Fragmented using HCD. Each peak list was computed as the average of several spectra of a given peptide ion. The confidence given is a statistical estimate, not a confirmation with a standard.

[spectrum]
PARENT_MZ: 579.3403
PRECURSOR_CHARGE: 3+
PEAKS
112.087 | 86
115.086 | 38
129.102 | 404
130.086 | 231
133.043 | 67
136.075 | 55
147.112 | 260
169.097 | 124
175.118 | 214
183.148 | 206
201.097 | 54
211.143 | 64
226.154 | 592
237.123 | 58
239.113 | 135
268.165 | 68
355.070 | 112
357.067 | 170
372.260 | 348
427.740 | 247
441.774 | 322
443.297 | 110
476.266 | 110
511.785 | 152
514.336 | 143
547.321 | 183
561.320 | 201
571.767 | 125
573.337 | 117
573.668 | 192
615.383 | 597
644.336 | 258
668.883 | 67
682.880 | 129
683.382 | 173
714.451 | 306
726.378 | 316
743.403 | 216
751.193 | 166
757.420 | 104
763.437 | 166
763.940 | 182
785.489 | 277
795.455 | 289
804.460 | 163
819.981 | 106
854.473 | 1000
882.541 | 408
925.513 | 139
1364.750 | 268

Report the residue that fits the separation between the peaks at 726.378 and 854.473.
Spacing 128.095 -> lysine (K), residue mass 128.095.

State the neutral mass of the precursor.
In daltons, 1734.999, from (m/z − 1.00728) × 3.

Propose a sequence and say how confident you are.
PITREEKPAVTAAPKK [0.99]

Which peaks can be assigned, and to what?
112.087 [R-NH3 immonium]; 129.102 [y1-H2O]; 130.086 [y1-NH3]; 147.112 [y1]; 169.097 [internal PA]; 183.148 [a2]; 211.143 [b2]; 226.154 [internal KP]; 268.165 [internal PAV]; 372.260 [y3]; 427.740 [b7++]; 441.774 [y9++]; 443.297 [y4]; 476.266 [b8++]; 511.785 [b9++]; 514.336 [y5]; 561.320 [b10++]; 573.337 [precursor-H2O+++]; 573.668 [precursor-NH3+++]; 615.383 [y6]; 682.880 [b13++]; 683.382 [b13++ iso1]; 714.451 [y7]; 726.378 [b6]; 763.437 [y14++]; 763.940 [y14++ iso1]; 785.489 [y8]; 795.455 [b15++]; 819.981 [y15++]; 854.473 [b7]; 882.541 [y9]; 1364.750 [b13]